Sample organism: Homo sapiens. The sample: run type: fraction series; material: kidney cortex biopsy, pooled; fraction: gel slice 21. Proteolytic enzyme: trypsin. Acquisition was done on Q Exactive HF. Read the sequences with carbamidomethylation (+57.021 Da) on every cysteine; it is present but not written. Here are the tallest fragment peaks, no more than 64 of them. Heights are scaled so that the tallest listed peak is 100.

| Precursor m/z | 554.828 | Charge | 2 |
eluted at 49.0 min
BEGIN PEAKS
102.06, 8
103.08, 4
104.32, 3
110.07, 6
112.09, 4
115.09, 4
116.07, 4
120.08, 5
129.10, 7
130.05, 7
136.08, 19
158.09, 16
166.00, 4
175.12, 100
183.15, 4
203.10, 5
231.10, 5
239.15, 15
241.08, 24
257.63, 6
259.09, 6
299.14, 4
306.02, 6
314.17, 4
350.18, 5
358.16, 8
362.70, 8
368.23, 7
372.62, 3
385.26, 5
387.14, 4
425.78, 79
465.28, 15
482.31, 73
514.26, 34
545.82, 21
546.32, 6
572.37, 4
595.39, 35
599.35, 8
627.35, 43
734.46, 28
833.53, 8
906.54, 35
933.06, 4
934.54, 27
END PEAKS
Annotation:
175.12 y1 +R
385.26 y3 +PL
482.31 y4 +P
595.39 y5 +L
425.78 y7++ +VR
130.05 b1 +[Acetyl]-S
259.09 b2 +E
358.16 b3 +V
514.26 b4 +R
257.63 b4++
627.35 b5 +L
362.70 b6++ +P
934.54 b8 +PL
158.09 y1-NH3
368.23 y3-NH3
465.28 y4-NH3
734.46 y6-NH3
833.53 y7-NH3
241.08 b2-H2O
102.06 a1
231.10 a2
599.35 a5
906.54 a8
545.82 parent-H2O++
546.32 parent-NH3++
112.09 imm R-NH3
Interpretation: [Acetyl]-SEVRLPPLR (prob. 0.99)
Elemental formula: C49H85N15O14
Share of listed intensity explained: 84%
Cleavages seen: 7 of 8
Residues whose order the peaks leave open: P7-L8